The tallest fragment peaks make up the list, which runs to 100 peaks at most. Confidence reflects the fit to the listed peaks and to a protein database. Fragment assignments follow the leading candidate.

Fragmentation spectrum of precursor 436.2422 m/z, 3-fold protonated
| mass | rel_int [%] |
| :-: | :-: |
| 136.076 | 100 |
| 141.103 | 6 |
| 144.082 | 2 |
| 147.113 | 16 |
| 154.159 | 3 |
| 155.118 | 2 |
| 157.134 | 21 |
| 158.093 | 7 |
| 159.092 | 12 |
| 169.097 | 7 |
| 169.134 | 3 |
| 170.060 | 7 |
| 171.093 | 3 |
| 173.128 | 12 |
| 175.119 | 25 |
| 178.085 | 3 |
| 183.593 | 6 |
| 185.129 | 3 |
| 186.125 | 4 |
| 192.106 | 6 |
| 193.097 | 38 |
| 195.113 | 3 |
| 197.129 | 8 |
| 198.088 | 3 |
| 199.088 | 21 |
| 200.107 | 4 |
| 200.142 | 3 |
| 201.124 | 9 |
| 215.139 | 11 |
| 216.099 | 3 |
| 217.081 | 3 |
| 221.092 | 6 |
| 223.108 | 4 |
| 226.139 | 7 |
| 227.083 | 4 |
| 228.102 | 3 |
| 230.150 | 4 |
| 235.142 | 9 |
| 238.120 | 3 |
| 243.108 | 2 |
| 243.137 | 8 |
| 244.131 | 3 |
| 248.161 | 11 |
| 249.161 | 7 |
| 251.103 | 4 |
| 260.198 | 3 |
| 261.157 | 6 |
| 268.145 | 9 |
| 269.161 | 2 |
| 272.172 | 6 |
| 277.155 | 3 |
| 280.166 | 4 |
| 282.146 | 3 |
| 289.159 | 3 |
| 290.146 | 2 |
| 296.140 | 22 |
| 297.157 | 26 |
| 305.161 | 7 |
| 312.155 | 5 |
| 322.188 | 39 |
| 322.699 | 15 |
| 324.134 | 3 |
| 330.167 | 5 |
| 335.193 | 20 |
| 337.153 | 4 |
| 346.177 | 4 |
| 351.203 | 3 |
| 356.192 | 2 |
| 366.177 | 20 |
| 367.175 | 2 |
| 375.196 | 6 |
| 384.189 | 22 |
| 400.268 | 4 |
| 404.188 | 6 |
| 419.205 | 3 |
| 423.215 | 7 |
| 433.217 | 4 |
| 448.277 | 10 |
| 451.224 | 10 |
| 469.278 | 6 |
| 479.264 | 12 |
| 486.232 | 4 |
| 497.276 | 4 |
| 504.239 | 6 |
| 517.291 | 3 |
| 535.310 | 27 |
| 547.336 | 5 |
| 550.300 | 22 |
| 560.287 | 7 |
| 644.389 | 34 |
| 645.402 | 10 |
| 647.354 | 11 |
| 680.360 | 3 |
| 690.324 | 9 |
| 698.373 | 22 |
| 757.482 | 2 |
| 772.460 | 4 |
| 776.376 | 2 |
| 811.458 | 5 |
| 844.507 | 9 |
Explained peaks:
175.12 → y1 +R
272.17 → y2 +P
400.27 → y3 +K
547.34 → y4 +F
644.39 → y5 +P
322.70 → y5^2
844.51 → y7 +SL
221.09 → b2 +GY
158.09 → y1-NH3
535.31 → y9-NH3^2
193.10 → a2
312.16 → int LES-H2O
330.17 → int LES
136.08 → imm Y
Leading candidate: GYLESLPFKPR - confident, 99%
Mods: none | Calculated monoisotopic mass: 1305.7081 Da | Error: -2.6 ppm | Share of listed intensity explained: 31% | Cleavages seen: 7 of 10 | Protein match: Mitogen-activated protein kinase (ERK, Q3C2L4) | Location: 265-275 | Species: Bombyx mori | Observed mass: 1305.705 Da | Order taken from the database: G1-Y2, L3-E4, S5-L6

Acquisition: Sample: Bombyx mori. Sample conditions: material: whole animal; time: egg, freshly laid (white); stage: egg. Digestion of the proteins employed trypsin. Instrument used: Orbitrap Exploris 480. Fragmentation used: HCD.